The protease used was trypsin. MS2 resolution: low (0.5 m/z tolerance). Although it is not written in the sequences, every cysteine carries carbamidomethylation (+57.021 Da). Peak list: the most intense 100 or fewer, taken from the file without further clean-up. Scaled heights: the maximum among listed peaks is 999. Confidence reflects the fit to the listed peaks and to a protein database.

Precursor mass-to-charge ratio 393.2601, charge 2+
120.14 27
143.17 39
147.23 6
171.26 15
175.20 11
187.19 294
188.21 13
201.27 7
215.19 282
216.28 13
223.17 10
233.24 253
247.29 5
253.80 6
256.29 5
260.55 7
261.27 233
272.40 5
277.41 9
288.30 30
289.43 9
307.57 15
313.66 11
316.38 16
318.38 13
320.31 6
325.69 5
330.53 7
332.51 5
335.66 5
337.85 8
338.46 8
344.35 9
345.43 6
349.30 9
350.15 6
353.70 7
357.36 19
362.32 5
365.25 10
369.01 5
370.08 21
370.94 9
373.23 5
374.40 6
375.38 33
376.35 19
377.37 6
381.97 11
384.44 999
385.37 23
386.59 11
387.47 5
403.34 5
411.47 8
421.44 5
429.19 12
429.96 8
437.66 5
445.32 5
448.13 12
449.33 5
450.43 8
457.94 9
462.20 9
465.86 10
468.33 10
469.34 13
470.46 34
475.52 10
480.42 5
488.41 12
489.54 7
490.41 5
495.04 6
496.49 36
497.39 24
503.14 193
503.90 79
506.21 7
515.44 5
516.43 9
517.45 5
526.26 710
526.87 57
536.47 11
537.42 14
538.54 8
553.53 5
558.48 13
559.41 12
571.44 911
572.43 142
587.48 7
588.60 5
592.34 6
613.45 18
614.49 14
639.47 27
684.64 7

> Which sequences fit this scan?
TLTLPLK, probability 95%

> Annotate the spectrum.
187.19 is a2+ | 215.19 is b2+ | 288.30 is a3+ | 384.44 is p-H2O++ | 470.46 is y4+ | 526.26 is b5+ | 571.44 is y5+ | 572.43 is y5+ 13C | 639.47 is b6+

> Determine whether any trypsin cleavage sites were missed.
Count: 0.

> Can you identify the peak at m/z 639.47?
The signal at m/z 639.47 corresponds to b6+, namely the first 6 residues (TLTLPL), charge 1+.

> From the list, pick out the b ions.
b2, b5 and b6.

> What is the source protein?
Amine oxidase (CGI_10025618, K1QUT5), residues 43 to 49; the same sequence is also encoded elsewhere (other genes: 2).